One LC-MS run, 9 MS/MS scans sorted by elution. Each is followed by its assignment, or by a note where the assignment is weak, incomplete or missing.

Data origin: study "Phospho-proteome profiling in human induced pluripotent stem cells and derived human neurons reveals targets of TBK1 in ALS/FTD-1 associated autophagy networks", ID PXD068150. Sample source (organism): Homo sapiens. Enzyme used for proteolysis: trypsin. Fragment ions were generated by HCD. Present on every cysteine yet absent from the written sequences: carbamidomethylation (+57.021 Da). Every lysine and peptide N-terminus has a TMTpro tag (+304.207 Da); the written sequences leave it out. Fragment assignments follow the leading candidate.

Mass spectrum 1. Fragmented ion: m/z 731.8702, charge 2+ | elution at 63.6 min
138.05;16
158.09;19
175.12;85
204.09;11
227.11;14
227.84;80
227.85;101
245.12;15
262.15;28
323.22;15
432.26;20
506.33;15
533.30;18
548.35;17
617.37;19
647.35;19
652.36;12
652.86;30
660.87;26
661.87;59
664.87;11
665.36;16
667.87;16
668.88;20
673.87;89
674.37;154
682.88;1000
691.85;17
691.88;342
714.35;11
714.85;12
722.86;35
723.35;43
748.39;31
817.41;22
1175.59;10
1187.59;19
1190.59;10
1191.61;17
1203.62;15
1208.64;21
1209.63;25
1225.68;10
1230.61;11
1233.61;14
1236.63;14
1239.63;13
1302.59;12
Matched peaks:
y1-NH3: 158.09
y1: 175.12
y2-NH3: 245.12
y2: 262.15
y4: 432.26
y5: 533.30
b2: 548.35
b3-H3PO4: 617.37
y6: 647.35
parent-H3PO4 2+: 682.88
parent-H2O 2+: 722.86
parent-NH3 2+: 723.35
y7: 748.39
y8-H3PO4: 817.41
Proposed peptide: SRS[+79.9663]TNTAVSR (confidence 0.95)
Molecular formula: C49[13C]7H101N18[15N]2O23P
Error: -0.2 ppm
From protein: Arginine and glutamate-rich protein 1 (ARGLU1, Q9NWB6)
Location: 58-67
Organism: Homo sapiens
Order not fixed by the main ion series: S1-R2, A7-V8

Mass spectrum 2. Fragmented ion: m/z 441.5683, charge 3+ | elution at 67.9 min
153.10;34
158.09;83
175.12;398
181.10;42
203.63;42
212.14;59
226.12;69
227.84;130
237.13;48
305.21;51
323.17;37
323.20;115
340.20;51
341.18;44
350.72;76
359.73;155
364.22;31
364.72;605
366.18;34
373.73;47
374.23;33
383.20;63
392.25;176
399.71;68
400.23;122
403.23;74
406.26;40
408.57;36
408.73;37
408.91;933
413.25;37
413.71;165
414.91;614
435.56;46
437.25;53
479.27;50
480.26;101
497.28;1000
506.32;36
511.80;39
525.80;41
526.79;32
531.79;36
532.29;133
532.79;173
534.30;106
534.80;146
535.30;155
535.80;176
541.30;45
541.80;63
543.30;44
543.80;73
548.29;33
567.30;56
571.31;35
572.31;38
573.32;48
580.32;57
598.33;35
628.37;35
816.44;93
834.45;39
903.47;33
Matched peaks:
y1-NH3: 158.09
y1: 175.12
int(PQ): 226.12
whole tag: 305.21
int(PPQ): 323.17
b3 2+: 323.20
b4-H3PO4 2+: 364.72
y3-NH3: 383.20
b1: 392.25
y3: 400.23
parent-H3PO4 3+: 408.91
b5-H3PO4 2+: 413.25
b4 2+: 413.71
parent-H2O 3+: 435.56
y4-H2O: 479.27
y4-NH3: 480.26
y4: 497.28
b7-H3PO4 2+: 525.80
y5-H3PO4: 580.32
b3-NH3: 628.37
Proposed peptide: SPRT[+79.9663]PPQR (confidence 0.98)
Molecular formula: C47[13C]7H93N16[15N]2O18P
Error: +0.2 ppm
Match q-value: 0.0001
From protein: UBX domain-containing protein 2B (UBXN2B, Q14CS0)
Location: 56-63
Organism: Homo sapiens
Order not fixed by the main ion series: P2-R3, P6-Q7

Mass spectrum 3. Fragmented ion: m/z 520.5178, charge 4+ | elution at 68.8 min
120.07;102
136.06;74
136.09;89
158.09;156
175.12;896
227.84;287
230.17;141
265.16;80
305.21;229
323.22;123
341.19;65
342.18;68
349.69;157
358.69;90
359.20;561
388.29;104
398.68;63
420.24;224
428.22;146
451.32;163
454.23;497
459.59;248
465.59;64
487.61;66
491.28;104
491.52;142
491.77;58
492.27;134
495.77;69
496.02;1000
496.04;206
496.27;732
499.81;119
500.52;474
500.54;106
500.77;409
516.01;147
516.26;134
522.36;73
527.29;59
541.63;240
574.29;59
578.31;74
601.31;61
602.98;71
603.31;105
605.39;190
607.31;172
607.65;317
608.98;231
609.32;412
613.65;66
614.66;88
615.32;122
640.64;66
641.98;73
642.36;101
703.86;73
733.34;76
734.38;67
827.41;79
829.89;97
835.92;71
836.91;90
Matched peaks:
y1-NH3: 158.09
y1: 175.12
whole tag: 305.21
y3-H2O: 341.19
y3-NH3: 342.18
y6-H3PO4 2+: 349.69
y3: 359.20
y6 2+: 398.68
b1: 420.24
y4-H3PO4: 428.22
b2: 491.28
parent-H3PO4 4+: 496.02
parent-H3PO4 4+ iso1: 496.27
parent-H2O 4+: 516.01
parent-NH3 4+: 516.26
b10 3+: 574.29
b3: 578.31
b7 2+: 642.36
y7-H3PO4: 827.41
Proposed peptide: DASSGKENRS[+79.9663]PSR (confidence 0.98)
Molecular formula: C69[13C]14H142N23[15N]4O32P
Error: +0.9 ppm
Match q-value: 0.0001
From protein: Serine/threonine-protein kinase PRP4 homolog (PRP4K, Q13523)
Location: 332-344
Organism: Homo sapiens
Order not fixed by the main ion series: S4-E7, N8-S10, P11-S12

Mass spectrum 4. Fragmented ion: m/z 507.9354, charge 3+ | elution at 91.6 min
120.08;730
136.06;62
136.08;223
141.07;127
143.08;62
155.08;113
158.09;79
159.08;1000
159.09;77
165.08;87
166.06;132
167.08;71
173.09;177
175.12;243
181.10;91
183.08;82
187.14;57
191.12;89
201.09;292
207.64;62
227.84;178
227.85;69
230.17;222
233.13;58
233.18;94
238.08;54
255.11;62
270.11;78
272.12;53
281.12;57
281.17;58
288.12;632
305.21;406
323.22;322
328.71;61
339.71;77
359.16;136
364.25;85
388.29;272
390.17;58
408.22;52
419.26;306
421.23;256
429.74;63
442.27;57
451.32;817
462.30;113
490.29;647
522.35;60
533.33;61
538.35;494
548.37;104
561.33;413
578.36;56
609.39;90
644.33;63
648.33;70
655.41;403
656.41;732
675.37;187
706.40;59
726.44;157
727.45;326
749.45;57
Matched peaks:
whole tag: 305.21
y4-H3PO4 2+: 339.71
b1: 419.26
y1: 451.32
a2: 462.30
b2: 490.29
a3: 533.33
y2: 538.35
b3: 561.33
y3: 609.39
b4: 675.37
y5-H3PO4: 749.45
Proposed peptide: NAANAS[+79.9663]ASK (confidence 0.99)
Molecular formula: C48[13C]14H107N14[15N]4O23P
Error: -0.1 ppm
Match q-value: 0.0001
From protein: Microtubule-associated protein 1B (MAP1B, P46821)
Location: 2322-2330
Organism: Homo sapiens
Order not fixed by the main ion series: A5-S6

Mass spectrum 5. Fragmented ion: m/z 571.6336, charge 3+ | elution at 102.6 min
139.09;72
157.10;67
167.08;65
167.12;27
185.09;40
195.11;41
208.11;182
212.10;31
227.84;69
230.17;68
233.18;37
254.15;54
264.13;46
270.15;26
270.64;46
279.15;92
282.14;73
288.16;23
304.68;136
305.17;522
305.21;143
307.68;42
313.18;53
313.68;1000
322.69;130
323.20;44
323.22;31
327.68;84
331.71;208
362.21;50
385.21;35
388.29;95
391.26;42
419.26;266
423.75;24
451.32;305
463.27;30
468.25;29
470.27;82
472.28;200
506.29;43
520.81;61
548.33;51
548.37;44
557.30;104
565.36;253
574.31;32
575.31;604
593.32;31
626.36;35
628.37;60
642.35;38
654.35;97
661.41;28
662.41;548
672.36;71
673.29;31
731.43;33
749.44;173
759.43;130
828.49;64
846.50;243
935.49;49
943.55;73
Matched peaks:
int(PS-CO): 157.10
int(PS-H2O): 167.08
int(PP-CO): 167.12
int(PS): 185.09
int(PP): 195.11
int(PN): 212.10
int(PPS-H2O): 264.13
int(PPS): 282.14
whole tag: 305.21
y3-NH3 2+: 323.20
y3 2+: 331.71
a1: 391.26
b1: 419.26
y5 2+: 423.75
y1: 451.32
y6-H2O 2+: 463.27
y6 2+: 472.28
b2: 506.29
y7 2+: 520.81
y2-NH3: 548.33
y2: 565.36
b3-H3PO4: 575.31
y3: 662.41
b4-H3PO4: 672.36
b3: 673.29
y4-H2O: 731.43
y4: 749.44
y5-H2O: 828.49
y5: 846.50
y6: 943.55
Proposed peptide: NSS[+79.9663]PPPSPNK (confidence 0.98)
Molecular formula: C59[13C]14H120N15[15N]4O25P
Error: -0.1 ppm
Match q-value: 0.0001
From protein: Plasma membrane calcium-transporting ATPase 1 (ATP2B1, P20020)
Location: 1176-1185
Organism: Homo sapiens
Order not fixed by the main ion series: none

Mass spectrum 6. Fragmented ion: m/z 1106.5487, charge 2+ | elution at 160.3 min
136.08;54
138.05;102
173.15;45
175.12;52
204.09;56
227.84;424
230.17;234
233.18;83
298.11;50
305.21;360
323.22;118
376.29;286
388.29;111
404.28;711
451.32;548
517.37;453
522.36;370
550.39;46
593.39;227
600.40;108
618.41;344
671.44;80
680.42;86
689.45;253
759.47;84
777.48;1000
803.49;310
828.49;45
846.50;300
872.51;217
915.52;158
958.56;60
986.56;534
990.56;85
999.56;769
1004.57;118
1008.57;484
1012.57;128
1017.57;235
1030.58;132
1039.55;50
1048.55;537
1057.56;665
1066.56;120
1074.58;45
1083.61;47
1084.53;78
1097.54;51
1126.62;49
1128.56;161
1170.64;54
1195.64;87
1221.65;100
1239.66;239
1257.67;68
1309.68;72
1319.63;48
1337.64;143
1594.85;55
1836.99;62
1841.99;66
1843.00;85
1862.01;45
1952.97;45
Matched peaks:
whole tag: 305.21
a1: 376.29
b1: 404.28
y1: 451.32
b2: 517.37
y2: 522.36
y3: 593.39
b3-H2O: 600.40
b3: 618.41
b4-H2O: 671.44
y4: 680.42
b4: 689.45
y5-H2O: 759.47
y5: 777.48
b5: 803.49
y6-H3PO4: 846.50
b6-H3PO4: 872.51
b7-H3PO4: 986.56
y8-H3PO4: 1030.58
parent-H3PO4 2+: 1057.56
b8-H3PO4: 1083.61
b7: 1084.53
parent-H2O 2+: 1097.54
y8: 1128.56
b9-H3PO4: 1170.64
b10-H3PO4: 1337.64
Proposed peptide: VLTANS[+79.9663]NPSS[+79.9663]PSAAK (confidence 0.98)
Molecular formula: C76[13C]14H154N20[15N]4O35P2
Error: -0.3 ppm
From protein: MRG/MORF4L-binding protein (MRGBP, Q9NV56)
Location: 186-200
Organism: Homo sapiens
Order not fixed by the main ion series: S6-N7, P8-S10

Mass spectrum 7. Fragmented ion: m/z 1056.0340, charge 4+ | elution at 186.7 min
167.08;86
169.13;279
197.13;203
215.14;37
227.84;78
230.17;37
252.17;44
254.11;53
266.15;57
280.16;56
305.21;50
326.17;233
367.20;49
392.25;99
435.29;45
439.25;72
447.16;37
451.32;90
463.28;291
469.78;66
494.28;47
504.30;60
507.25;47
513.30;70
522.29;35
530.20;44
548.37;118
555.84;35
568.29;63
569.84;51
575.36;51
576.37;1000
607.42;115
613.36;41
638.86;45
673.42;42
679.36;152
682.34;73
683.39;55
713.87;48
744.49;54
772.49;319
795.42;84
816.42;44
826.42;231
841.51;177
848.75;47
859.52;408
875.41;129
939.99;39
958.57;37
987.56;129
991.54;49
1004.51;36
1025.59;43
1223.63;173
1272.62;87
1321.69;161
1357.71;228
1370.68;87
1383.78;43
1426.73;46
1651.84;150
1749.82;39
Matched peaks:
int(PV-CO): 169.13
int(PV): 197.13
whole tag: 305.21
int(PVE): 326.17
b1: 392.25
a2: 435.29
int(PVEI): 439.25
y1: 451.32
b2: 463.28
y5 2+: 494.28
int(PVPVE): 522.29
a3: 548.37
int(PVEIE): 568.29
b3: 576.37
y2: 607.42
b4: 673.42
y9 2+: 679.36
int(PVEIEN): 682.34
y10-H3PO4 2+: 713.87
a5: 744.49
b5: 772.49
y12-H3PO4 2+: 826.42
b6-H3PO4: 841.51
y19 3+: 848.75
y12 2+: 875.41
y14-H3PO4 2+: 939.99
y5: 987.56
y15-H3PO4 2+: 1004.51
b8-H3PO4: 1025.59
y19-H3PO4 2+: 1223.63
y19 2+: 1272.62
y21-H3PO4 2+: 1321.69
y9: 1357.71
y21 2+: 1370.68
b12-H3PO4: 1383.78
y10-H3PO4: 1426.73
y12-H3PO4: 1651.84
y12: 1749.82
Proposed peptide: SALPVS[+79.9663]PSISSAPVPVEIENLPQS[+79.9663]PGTDQHDRK (confidence 0.99)
Molecular formula: C165[13C]14H294N44[15N]4O64P2
Error: +0.4 ppm
From protein: Band 4.1-like protein 5 (EPB41L5, Q9HCM4)
Location: 413-445
Organism: Homo sapiens
Order not fixed by the main ion series: S6-A12, P13-V14, P15-L21, P22-S24, P25-D28, Q29-D31

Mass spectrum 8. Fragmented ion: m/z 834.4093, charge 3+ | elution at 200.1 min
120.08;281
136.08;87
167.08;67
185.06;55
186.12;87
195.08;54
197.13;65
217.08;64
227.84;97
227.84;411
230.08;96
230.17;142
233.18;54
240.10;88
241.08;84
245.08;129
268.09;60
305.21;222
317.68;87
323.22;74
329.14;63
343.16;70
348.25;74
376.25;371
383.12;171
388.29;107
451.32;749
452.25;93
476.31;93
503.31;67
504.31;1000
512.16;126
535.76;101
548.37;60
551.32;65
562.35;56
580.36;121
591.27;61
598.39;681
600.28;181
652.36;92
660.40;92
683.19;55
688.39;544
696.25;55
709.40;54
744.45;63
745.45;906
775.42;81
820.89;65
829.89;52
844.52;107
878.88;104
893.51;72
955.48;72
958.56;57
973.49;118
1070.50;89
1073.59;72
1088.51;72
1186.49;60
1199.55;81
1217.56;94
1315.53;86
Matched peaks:
imm(F): 120.08
int(ED-CO): 217.08
int(DN): 230.08
int(ED): 245.08
whole tag: 305.21
int(DNV): 329.14
int(LDN): 343.16
a1: 348.25
b1: 376.25
y1: 451.32
a2: 476.31
b2: 504.31
y2: 598.39
a4: 660.40
int(PSSS[+79.9663]ED): 683.19
b4: 688.39
y3: 745.45
b5: 775.42
y4: 844.52
y5: 958.56
b7-H3PO4: 973.49
y6: 1073.59
b8-H3PO4: 1088.51
b8: 1186.49
b9-H3PO4: 1217.56
b9: 1315.53
Proposed peptide: AQPSSS[+79.9663]EDELDNVFFK (confidence 0.95)
Molecular formula: C95[13C]14H168N21[15N]4O39P
Error: +1.6 ppm
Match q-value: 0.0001
From protein: Rho GTPase-activating protein 21 (ARHGAP21, Q5T5U3)
Location: 1428-1443
Organism: Homo sapiens
Order not fixed by the main ion series: P3-S4, S6-D8

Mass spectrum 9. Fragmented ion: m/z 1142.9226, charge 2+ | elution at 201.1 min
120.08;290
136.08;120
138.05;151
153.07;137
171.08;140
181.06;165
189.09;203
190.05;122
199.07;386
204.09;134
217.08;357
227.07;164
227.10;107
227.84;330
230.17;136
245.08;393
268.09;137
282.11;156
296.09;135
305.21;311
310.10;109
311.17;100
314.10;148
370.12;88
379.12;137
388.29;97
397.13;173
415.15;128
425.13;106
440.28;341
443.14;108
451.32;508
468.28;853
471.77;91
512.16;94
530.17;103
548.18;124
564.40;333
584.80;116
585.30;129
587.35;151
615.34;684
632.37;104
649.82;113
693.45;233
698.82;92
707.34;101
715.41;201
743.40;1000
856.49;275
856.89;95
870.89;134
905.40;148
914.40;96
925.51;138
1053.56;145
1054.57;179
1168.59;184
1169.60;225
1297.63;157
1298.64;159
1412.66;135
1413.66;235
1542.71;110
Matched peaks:
imm(F): 120.08
imm(Y): 136.08
y2-H2O: 245.08
whole tag: 305.21
a1: 440.28
b1: 468.28
y5-H3PO4: 548.18
a2: 587.35
b2: 615.34
a3: 715.41
b3: 743.40
b4: 856.49
b5-H3PO4: 925.51
b6-H3PO4: 1053.56
b6-H3PO4 iso1: 1054.57
b7-H3PO4: 1168.59
b7-H3PO4 iso1: 1169.60
b8-H3PO4: 1297.63
b8-H3PO4 iso1: 1298.64
b9-H3PO4: 1412.66
Proposed peptide: YFQIS[+79.9663]QDEDES[+79.9663]ESED (confidence 0.50); or YFQIS[+79.9663]QDEDESES[+79.9663]ED (confidence 0.45)
Positional isomers that this scan does not fully resolve.
From protein: Ribosomal protein eL22-like (RPL22L1, Q6P5R6)
Location: 108-122
Organism: Homo sapiens